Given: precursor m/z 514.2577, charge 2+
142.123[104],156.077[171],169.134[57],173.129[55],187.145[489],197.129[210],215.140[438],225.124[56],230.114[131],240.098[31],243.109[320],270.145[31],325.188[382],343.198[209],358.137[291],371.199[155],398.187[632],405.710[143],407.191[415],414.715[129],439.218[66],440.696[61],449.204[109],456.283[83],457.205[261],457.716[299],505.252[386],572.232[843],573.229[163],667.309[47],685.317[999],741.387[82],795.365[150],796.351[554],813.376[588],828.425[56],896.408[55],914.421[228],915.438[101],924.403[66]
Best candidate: LTQLDVDSH
Conf.: confident, 99%
Modifications: none | Calculated mass: 1026.4982 Da | Source protein: Fanconi anemia core complex-associated protein 20 (FAAP20, Q6NZ36) | Observed mass: 1026.501 Da | Residues whose order the peaks leave open: none
Annotated peaks:
y1	156.077
a2	187.145
b2-H2O	197.129
b2	215.140
TQ internal	230.114
y2	243.109
b3-H2O	325.188
b3	343.198
y3	358.137
y7-H2O²⁺	398.187
y7²⁺	407.191
y8-NH3²⁺	449.204
b4	456.283
y4	457.205
y8²⁺	457.716
precursor-H2O²⁺	505.252
y5	572.232
y6-H2O	667.309
y6	685.317
y7-H2O	795.365
y7-NH3	796.351
y7	813.376
y8-H2O	896.408
y8	914.421

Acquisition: Sample: Homo sapiens. Ion dissociation was performed by HCD.